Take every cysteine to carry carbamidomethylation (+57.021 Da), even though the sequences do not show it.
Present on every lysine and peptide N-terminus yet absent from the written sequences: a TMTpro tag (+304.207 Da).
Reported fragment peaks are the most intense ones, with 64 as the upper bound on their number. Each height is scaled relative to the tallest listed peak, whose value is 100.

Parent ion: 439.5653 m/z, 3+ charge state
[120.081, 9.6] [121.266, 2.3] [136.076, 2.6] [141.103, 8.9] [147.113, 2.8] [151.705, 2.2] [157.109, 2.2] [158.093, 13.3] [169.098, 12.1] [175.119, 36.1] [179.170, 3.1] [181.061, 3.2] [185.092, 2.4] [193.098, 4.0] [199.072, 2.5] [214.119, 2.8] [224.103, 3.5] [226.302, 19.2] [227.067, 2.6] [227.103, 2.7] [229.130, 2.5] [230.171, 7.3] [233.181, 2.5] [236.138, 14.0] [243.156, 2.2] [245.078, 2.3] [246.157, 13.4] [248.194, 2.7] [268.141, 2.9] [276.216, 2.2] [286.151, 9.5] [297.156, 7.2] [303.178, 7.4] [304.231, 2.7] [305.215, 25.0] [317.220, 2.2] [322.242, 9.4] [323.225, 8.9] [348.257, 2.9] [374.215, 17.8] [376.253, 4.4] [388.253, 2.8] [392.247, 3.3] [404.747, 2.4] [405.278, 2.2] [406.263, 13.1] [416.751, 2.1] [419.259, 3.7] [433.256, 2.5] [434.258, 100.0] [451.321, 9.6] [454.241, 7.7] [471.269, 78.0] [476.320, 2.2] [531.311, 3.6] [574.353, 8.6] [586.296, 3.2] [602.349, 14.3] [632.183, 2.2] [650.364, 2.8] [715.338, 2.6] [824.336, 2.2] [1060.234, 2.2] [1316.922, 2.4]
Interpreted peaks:
mz,ion
141.103,PA-CO internal
157.109,y1-H2O
158.093,y1-NH3
169.098,PA internal
175.119,y1
227.067,ED-H2O internal
236.138,y4^2
245.078,ED internal
286.151,y2-NH3
297.156,PAQ internal
303.178,y2
305.215,cleaved tag
374.215,y3
406.263,a1
434.258,b1
454.241,y4-NH3
471.269,y4
531.311,b2
574.353,a3
586.296,y5
602.349,b3
715.338,y6
Hits:
* EPAEDPAQR - 99%
Modified residues: only the fixed ones | Formula: C49[13C]7H90N14[15N]2O20 | Calculated monoisotopic mass: 1315.6693 Da | Error: +3.6 ppm | Intensity explained: 69% | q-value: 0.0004 | From protein: tRNA (guanine(26)-N(2))-dimethyltransferase (Trmt1, A0A140UHW6) | Location: 588-596 | Residues the ladder does not order: none

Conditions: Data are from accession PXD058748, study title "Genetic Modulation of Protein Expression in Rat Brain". The sample derives from Rattus norvegicus. The sample: material: whole brain. The digest was prepared with trypsin. MS2 spectra: HCD, acquired on Orbitrap Fusion.